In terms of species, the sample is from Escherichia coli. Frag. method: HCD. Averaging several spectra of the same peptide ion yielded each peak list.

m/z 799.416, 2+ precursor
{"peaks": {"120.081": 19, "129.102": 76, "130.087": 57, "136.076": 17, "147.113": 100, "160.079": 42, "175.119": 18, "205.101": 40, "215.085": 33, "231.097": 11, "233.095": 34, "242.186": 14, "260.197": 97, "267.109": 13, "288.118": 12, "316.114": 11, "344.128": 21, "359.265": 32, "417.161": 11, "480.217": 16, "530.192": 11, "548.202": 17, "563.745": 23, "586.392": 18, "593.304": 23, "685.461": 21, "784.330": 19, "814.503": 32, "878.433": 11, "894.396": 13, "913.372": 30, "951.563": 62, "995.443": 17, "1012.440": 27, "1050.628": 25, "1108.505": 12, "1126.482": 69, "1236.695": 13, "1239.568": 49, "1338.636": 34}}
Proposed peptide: MTEGEVHEVNIVLK (confidence 99%)
Molecular formula: C69H116N18O23S
Explained intensity: 86%
Bonds covered: 11 of 13
Annotated peaks: y1 at 147.113, y2 at 260.197, y1-H2O at 129.102, b10 at 1126.482, y8 at 951.563, y1-NH3 at 130.087, b11 at 1239.568, a2 at 205.101, b2 at 233.095, b12 at 1338.636, b2-H2O at 215.085, y7 at 814.503, y3 at 359.265, b8 at 913.372, b9 at 1012.440, y9 at 1050.628, b10++ at 563.745, y6 at 685.461, b3-H2O at 344.128, b7 at 784.330, y5 at 586.392, b5 at 548.202, internal HEVN at 480.217, y2-H2O at 242.186, y11 at 1236.695, internal HE at 267.109, internal TEG at 288.118, internal TEGE at 417.161, internal TE at 231.097, b5-H2O at 530.192, internal EGE at 316.114